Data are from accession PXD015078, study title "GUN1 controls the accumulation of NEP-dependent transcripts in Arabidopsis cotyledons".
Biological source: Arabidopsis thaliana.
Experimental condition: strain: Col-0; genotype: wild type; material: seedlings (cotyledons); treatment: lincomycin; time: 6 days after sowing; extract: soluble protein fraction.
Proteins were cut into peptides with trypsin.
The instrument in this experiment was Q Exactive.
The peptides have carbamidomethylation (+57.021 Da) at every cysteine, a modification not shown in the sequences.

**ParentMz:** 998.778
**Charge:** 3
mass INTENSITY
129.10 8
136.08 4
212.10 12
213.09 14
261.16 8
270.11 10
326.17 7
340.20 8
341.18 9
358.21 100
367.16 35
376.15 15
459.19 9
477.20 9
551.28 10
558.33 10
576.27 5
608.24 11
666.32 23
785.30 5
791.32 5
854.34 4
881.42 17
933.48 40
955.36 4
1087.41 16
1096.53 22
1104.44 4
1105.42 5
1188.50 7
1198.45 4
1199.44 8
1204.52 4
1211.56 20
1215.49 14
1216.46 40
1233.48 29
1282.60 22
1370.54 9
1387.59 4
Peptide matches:
1. QCSSTHTSTNEPGPDLADYPYDTVPNK [90%]
Calculated mass: 2993.2985 Da
Share of listed intensity explained: 85%
Bond coverage: 9 of 26
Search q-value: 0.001
Precursor neutral mass: 2993.312 Da
Residues the ladder does not order: Q1-N10, P12-L16, P20-D22, T23-V24, N26-K27
Peak labels:
ion	m/z
y2	261.16
y3	358.21
y5	558.33
y8	933.48
y9	1096.53
y10	1211.56
y11	1282.60
y16 2+	881.42
b10	1104.44
b11	1233.48
y1-H2O	129.10
y3-H2O	340.20
y3-NH3	341.18
b7-NH3	785.30
b10-NH3	1087.41
b11-NH3	1216.46
b11-H2O 2+	608.24
b13-NH3	1370.54
b15-H2O 2+	791.32
int(PN)	212.10
int(PD)	213.09
int(GPD)	270.11
int(PDL)	326.17
int(PGPD)	367.16
int(DYP)	376.15
int(PYDT)	477.20
int(PGPDLA)	551.28
int(PYDTV)	576.27
immonium Y	136.08